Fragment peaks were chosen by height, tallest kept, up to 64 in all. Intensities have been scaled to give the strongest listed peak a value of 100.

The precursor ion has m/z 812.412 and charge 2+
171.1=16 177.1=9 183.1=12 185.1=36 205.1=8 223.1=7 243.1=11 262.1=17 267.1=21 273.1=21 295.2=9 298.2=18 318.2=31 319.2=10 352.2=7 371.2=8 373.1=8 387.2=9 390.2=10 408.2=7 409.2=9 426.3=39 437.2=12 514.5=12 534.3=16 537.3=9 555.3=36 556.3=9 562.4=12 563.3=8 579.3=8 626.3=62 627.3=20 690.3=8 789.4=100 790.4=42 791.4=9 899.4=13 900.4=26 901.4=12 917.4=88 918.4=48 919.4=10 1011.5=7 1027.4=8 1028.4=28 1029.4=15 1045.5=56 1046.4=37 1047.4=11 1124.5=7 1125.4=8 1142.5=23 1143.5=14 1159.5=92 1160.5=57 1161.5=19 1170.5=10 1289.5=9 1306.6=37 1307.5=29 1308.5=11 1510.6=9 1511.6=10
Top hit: IGFFNQQYAEQLR(+10) (99%)
Modifications: a heavy SILAC label on R13
Calculated mass: 1622.8081 Da
Bonds covered: 12 of 12
Peak assignments: 185.1 -> y1+ | 298.2 -> y2+ | 426.3 -> y3+ | 555.3 -> y4+ | 626.3 -> y5+ | 789.4 -> y6+ | 917.4 -> y7+ | 1045.5 -> y8+ | 1159.5 -> y9+ | 1306.6 -> y10+ | 1510.6 -> y12+ | 171.1 -> b2+ | 318.2 -> b3+ | 579.3 -> b5+ | 408.2 -> y3-H2O+ | 409.2 -> y3-NH3+ | 537.3 -> y4-H2O+ | 899.4 -> y7-H2O+ | 900.4 -> y7-NH3+ | 1027.4 -> y8-H2O+ | 1028.4 -> y8-NH3+ | 1142.5 -> y9-NH3+ | 1289.5 -> y10-NH3+ | 690.3 -> b6-NH3+ | 437.2 -> a4+ | 556.3 -> y4+ M+1 | 627.3 -> y5+ M+1 | 790.4 -> y6+ M+1 | 901.4 -> y7-NH3+ M+1 | 918.4 -> y7+ M+1 | 1029.4 -> y8-NH3+ M+1 | 1046.4 -> y8+ M+1 | 1143.5 -> y9-NH3+ M+1 | 1160.5 -> y9+ M+1 | 1307.5 -> y10+ M+1 | 1511.6 -> y12+ M+1

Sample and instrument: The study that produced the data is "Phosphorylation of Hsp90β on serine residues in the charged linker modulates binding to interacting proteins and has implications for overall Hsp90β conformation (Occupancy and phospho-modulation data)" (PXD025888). The sample comes from Homo sapiens. Run on Orbitrap Fusion. Low-resolution MS/MS; allow 0.5 m/z on fragment masses.